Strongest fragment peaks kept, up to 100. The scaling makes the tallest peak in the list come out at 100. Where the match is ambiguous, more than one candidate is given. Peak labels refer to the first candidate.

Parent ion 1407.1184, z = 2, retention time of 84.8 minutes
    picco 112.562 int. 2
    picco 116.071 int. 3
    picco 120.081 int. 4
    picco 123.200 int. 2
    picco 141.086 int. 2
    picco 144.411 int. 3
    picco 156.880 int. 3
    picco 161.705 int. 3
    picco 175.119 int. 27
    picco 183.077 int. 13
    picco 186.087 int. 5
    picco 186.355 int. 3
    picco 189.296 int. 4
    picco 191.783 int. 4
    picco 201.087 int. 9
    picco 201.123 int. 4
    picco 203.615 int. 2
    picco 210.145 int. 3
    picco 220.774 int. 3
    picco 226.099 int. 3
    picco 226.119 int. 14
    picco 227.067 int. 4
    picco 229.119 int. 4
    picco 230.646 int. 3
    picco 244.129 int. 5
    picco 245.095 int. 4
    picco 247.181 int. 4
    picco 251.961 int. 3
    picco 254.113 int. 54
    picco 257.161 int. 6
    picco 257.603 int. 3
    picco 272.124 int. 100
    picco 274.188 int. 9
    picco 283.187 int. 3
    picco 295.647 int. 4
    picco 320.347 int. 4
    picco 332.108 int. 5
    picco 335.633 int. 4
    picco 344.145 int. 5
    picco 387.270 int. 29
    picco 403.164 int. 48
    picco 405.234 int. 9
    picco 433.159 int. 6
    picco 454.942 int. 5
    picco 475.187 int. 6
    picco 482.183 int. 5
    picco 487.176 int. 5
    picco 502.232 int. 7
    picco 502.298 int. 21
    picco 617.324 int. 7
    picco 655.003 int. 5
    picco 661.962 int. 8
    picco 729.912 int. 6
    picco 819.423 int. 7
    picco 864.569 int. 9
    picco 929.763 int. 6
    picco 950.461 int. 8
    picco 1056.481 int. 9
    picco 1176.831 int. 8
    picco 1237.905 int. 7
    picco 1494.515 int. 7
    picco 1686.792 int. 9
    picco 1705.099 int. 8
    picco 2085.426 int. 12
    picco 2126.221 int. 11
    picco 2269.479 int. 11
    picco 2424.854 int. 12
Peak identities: 175.119 y1, 274.188 y2, 387.270 y3, 502.298 y4, 617.324 y5, 819.423 y7, 950.461 y8, 201.087 b2, 272.124 b3, 403.164 b4, 502.232 b5, 257.161 y2-NH3, 183.077 b2-H2O, 254.113 b3-H2O, 244.129 a3, 186.087 internal-AN, 201.123 internal-VE-CO, 229.119 internal-VE, 332.108 internal-TDD, 344.145 internal-VED, 433.159 internal-TTDD, 475.187 internal-MVED, 120.081 imm F
Putative peptide: [Acetyl]-ASAMVEDANFEDDQLANMTTDDIVR [0.90]
Modifications: acetylation on the N-terminus
Cleavages seen: 11 of 24
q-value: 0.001
Protein match: TATA-binding protein (KIW84_015806, A0A9D5H0W8)
Residues: 2-26
Protein's organism: Pisum sativum
Order not shown by the fragments: A1-S2, E6-N17

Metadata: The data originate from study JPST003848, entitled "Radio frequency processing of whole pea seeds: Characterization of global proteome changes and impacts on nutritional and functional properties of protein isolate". The sample comes from Lathyrus oleraceus subsp. oleraceus. Sample conditions: material: seed protein isolate. Digest: trypsin. The experiment used Q Exactive as its mass spectrometer.